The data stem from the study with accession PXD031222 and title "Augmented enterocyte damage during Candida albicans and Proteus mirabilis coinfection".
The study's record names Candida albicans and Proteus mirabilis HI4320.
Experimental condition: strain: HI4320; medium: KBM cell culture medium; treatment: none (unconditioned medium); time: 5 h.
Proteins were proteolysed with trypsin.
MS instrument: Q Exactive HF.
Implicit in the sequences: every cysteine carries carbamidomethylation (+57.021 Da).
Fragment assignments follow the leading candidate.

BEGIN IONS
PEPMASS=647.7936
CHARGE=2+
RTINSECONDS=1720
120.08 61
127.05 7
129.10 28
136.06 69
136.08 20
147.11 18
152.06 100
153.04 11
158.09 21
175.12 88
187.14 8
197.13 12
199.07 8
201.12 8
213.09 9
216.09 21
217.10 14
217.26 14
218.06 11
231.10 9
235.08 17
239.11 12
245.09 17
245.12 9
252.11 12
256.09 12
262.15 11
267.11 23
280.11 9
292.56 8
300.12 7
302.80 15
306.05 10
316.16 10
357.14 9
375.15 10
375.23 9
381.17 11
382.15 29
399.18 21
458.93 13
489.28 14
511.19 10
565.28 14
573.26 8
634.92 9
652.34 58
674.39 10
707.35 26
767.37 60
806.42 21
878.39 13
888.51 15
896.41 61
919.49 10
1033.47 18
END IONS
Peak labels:
y1: 175.12
y2: 262.15
y3: 375.23
y4: 489.28
y5: 652.34
y6: 767.37
y7: 896.41
y8: 1033.47
b3: 399.18
y1-NH3: 158.09
y2-NH3: 245.12
y7-H2O: 878.39
b2-NH3: 245.09
b3-H2O: 381.17
b3-NH3: 382.15
b4-NH3: 511.19
internal LS: 201.12
internal HE-CO: 239.11
internal NH: 252.11
internal HE: 267.11
immonium F: 120.08
immonium Y: 136.08
Ranking: {"FNHEDYNLSR": "99%"}
Chemical formula: C56H79N17O19
Calculated mass: 1293.5738 Da
Mass error: -0.9 ppm
Cleavages seen: 8 of 9
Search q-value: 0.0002
Taxon: Proteus mirabilis
Measured neutral mass: 1293.573 Da
Stretches of unproven order: F1-N2